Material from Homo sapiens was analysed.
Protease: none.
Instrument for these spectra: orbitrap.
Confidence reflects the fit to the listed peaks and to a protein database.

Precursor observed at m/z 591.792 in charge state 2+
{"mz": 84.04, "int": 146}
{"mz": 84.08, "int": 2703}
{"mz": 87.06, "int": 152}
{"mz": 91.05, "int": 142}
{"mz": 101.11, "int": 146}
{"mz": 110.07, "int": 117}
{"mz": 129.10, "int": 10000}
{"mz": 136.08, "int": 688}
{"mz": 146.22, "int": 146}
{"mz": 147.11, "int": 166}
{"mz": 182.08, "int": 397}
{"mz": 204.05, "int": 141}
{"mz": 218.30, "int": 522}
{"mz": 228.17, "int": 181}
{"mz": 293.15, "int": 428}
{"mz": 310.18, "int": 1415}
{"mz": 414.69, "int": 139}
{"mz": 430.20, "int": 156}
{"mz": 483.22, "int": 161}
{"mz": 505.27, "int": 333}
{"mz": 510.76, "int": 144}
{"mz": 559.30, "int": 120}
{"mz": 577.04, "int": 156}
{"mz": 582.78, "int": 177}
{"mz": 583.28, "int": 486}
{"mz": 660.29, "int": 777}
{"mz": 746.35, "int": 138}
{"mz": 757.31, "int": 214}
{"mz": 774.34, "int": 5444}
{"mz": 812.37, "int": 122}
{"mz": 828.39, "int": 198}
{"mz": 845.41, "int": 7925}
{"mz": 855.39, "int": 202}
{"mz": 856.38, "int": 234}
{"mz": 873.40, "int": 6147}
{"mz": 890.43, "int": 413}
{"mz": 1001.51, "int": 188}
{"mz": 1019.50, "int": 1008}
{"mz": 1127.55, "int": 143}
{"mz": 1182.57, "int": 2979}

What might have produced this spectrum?
GTDRTENVKY, probability 99%

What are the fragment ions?
y1 = 182.08; y2 = 310.18; b4 = 430.20; b6 = 660.29; b7 = 774.34; b8 = 873.40; b9 = 1001.51; y2-NH3 = 293.15; b7-NH3 = 757.31; b8-H2O = 855.39; b8-NH3 = 856.38; a7 = 746.35; a8 = 845.41; parent-H2O^2 = 582.78; parent-NH3^2 = 583.28; parent = 1182.57; immonium E-H2O = 84.04; immonium K-NH3 = 84.08; immonium N = 87.06; immonium K = 101.11; immonium Y = 136.08

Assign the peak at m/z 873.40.
The ion b8 accounts for m/z 873.40: the first 8 residues (GTDRTENV), charge 1+.

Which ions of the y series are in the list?
y1 and y2.

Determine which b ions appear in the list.
b4, b6, b7, b8 and b9.

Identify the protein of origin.
Angiogenic factor with G patch and FHA domains 1 (AGGF1, Q8N302), residues 152 to 161.